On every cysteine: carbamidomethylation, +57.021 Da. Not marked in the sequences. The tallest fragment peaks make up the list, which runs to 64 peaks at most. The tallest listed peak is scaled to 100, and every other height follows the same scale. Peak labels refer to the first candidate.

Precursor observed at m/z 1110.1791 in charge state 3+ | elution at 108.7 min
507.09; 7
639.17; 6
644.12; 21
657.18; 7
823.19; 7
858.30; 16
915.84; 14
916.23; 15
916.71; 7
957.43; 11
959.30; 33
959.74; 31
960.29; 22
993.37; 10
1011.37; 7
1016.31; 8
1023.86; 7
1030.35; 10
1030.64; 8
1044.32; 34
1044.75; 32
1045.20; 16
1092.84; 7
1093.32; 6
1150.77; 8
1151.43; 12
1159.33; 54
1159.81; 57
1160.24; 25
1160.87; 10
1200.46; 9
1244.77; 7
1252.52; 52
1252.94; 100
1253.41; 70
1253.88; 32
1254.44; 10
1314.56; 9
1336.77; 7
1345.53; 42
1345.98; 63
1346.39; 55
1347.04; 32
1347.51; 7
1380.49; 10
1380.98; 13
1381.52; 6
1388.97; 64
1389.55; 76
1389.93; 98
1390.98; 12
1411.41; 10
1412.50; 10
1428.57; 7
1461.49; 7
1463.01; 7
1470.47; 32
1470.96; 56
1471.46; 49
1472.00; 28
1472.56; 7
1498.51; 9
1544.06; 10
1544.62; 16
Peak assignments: 507.09 y4, 644.12 y5, 858.30 y7, 957.43 y8, 1200.46 y11, 1428.57 y13, 823.19 y15^2, 916.23 y17^2, 959.30 y18^2, 1016.31 y19^2, 1044.32 y20^2, 1159.81 y22^2, 1252.94 y23^2, 1345.98 y24^2, 1389.55 y25^2, 1470.96 y26^2, 1544.62 y27^2, 639.17 b6, 1011.37 b8, 1498.51 b13, 1150.77 y22-18^2, 1336.77 y24-18^2, 993.37 b8-18, 1411.41 b12 or b26^2
Sequence: AGLFYSWWDDGLSGETDDIGSVVTLHNSMR
P(correct): 99%
Not ruled out: none found
Mods: none
Molecular formula: C147H214N38O49S
Theoretical neutral mass: 3327.5143 Da
Error: +0.4 ppm
Intensity explained: 39%
Backbone bonds with an ion: 17 of 29

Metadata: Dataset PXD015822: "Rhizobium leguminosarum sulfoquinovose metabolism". Sample from Rhizobium cf. leguminosarum. Conditions of this sample: material: whole cell lysate; treatment: sulfoquinovose. For digestion, trypsin was used. Setup: LTQ Orbitrap Elite, CID. The fragment scans are low resolution (about ±0.5 m/z).